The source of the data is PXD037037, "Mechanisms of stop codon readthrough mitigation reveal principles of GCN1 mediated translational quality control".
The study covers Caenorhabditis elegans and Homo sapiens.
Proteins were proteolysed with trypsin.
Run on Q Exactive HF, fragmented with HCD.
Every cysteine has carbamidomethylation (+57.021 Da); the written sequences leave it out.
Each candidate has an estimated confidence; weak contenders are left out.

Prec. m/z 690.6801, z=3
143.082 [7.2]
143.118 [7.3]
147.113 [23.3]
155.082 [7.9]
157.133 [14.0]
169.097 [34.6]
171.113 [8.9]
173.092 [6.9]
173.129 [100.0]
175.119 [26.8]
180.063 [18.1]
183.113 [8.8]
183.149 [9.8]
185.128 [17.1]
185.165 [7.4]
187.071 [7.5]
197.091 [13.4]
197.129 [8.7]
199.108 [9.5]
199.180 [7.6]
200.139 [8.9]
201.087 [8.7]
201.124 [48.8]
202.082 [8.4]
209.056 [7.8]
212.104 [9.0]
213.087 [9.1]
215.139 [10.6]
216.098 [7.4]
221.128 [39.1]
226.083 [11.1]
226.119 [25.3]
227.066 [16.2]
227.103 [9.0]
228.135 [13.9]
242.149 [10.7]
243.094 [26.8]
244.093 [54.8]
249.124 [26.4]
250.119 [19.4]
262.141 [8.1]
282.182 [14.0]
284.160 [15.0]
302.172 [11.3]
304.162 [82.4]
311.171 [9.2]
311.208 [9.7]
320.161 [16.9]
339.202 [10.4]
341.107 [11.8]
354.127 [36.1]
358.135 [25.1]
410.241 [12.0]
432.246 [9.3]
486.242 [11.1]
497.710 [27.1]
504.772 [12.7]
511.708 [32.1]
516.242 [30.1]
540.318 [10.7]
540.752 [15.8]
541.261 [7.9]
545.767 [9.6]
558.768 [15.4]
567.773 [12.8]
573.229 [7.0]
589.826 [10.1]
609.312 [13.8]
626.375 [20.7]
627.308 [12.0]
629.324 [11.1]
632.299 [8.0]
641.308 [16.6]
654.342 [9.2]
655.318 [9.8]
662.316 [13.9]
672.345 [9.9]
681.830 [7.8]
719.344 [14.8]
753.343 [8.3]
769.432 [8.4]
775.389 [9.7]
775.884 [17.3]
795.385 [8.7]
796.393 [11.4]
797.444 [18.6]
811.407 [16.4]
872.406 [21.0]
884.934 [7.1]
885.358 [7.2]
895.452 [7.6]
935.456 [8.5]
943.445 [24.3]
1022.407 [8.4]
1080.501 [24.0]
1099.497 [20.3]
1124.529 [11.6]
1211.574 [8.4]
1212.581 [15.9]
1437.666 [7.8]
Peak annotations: 175.119 y1, 304.162 y2, 516.242 y4, 629.324 y5, 872.406 y7, 943.445 y8, 1080.501 y9, 540.752 y9 2+, 662.316 y12 2+, 1437.666 y13, 719.344 y13 2+, 775.884 y14 2+, 811.407 y15 2+, 884.934 y16 2+, 935.456 y17 2+, 201.124 b2, 302.172 b3, 183.113 b2-H2O, 284.160 b3-H2O, 173.129 a2, 320.161 internal TFA
Interpretation: SITFALNSGVHANEIPDER
Confidence: 99%
Chemical formula: C89H140N26O31; Theoretical neutral mass: 2069.0178 Da; Mass error: +0.3 ppm; Share of listed intensity explained: 32%; Cleavages seen: 13 of 18; Organism: Caenorhabditis elegans